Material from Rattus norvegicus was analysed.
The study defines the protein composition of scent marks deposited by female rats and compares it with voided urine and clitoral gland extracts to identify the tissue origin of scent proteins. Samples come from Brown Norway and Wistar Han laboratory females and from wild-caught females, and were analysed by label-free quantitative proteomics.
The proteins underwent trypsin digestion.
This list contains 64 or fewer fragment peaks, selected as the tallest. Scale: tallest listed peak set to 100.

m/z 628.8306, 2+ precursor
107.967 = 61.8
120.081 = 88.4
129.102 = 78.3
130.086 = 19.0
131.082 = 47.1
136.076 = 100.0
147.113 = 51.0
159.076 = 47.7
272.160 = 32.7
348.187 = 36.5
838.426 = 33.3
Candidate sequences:
  SALFYVDLSGGK - 90%
Mods: none
Molecular formula: C58H89N13O18
Calculated mass: 1255.6449 Da
Backbone bonds with an ion: 5 of 11
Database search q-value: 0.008
Protein: Acylamino-acid-releasing enzyme (Apeh, A6I336)
Protein positions: 305-316
Protein's organism: Rattus norvegicus
Residues the ladder does not order: S1-A2, Y5-L8, S9-G11
Ions assigned: immonium F at 120.081, y1-H2O at 129.102, y1-NH3 at 130.086, a2 at 131.082, immonium Y at 136.076, y1 at 147.113, b2 at 159.076, b3 at 272.160, y4 at 348.187, y8 at 838.426